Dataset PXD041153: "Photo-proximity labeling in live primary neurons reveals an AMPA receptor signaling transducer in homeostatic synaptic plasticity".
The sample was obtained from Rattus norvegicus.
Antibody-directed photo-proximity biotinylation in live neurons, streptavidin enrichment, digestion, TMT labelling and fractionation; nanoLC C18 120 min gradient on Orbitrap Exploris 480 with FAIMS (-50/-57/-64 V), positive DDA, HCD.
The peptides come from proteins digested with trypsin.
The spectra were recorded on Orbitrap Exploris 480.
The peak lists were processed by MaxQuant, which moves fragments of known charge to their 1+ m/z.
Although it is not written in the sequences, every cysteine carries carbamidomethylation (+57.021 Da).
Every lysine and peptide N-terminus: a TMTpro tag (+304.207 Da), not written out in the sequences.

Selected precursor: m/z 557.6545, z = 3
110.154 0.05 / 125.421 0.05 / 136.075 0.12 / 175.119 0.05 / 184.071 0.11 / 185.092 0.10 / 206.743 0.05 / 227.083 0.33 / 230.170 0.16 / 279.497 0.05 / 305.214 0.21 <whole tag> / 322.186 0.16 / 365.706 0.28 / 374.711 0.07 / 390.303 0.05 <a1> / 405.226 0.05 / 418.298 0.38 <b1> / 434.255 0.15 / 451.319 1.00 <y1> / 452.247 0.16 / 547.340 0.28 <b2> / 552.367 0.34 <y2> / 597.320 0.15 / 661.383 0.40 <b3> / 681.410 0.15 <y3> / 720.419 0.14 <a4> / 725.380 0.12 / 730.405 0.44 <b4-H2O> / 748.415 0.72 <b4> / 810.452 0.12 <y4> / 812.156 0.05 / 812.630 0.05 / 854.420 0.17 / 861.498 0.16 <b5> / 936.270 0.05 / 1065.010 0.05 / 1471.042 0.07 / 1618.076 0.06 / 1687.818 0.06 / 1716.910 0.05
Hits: {"LENSLEETK": 0.99}
Modifications: only the fixed ones; Calculated mass: 1669.9384 Da; Mass error: +2.0 ppm; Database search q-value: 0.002; Precursor neutral mass: 1669.942 Da; Cleavage: one end was not made by the enzyme; Residues whose order the peaks leave open: none